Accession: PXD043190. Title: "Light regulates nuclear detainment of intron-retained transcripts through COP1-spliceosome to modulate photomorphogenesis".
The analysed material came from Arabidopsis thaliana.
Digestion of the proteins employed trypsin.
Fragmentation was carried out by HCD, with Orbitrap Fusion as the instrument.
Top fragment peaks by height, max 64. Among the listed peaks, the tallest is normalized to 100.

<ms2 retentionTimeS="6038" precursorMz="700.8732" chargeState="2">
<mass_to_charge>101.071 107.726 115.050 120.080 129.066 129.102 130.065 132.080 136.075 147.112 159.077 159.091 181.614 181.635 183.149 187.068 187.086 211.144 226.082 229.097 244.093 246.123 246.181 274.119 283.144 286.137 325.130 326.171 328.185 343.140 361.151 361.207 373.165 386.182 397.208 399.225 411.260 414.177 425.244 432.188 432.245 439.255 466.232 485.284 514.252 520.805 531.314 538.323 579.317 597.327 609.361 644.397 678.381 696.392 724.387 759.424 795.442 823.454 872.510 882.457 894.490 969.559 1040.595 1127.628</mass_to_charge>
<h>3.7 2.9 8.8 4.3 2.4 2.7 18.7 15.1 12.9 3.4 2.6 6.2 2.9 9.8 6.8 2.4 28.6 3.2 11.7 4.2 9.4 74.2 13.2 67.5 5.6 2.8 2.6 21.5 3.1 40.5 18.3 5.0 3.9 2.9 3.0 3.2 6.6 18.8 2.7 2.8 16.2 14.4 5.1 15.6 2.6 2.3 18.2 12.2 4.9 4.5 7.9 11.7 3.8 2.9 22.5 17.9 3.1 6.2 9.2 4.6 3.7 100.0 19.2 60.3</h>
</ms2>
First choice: SWSAPIDIVADVK (confident)
PTMs: none
Calculated mass: 1399.7347 Da
Precursor error: -2.1 ppm
Share of listed intensity explained: 73%
Backbone bonds with an ion: 11 of 12
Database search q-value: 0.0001
From protein: Uncharacterized protein At1g32220, chloroplastic (At1g32220, Q9FVR6)
Neutral mass: 1399.732 Da
Residues the ladder does not order: S1-W2
Assigned peaks: 147.112 -> y1 | 246.181 -> y2 | 361.207 -> y3 | 432.245 -> y4 | 531.314 -> y5 | 644.397 -> y6 | 759.424 -> y7 | 872.510 -> y8 | 969.559 -> y9 | 485.284 -> y9^2+ | 1040.595 -> y10 | 520.805 -> y10^2+ | 1127.628 -> y11 | 274.119 -> b2 | 361.151 -> b3 | 432.188 -> b4 | 129.102 -> y1-18 | 343.140 -> b3-18 | 414.177 -> b4-18 | 246.123 -> a2 | 159.077 -> int. SA | 183.149 -> int. PI-28 | 211.144 -> int. PI | 286.137 -> int. VAD | 326.171 -> int. PID | 328.185 -> int. DIV | 397.208 -> int. APID | 399.225 -> int. DIVA | 439.255 -> int. PIDI | 538.323 -> int. PIDIV | 609.361 -> int. PIDIVA | 159.091 -> imm W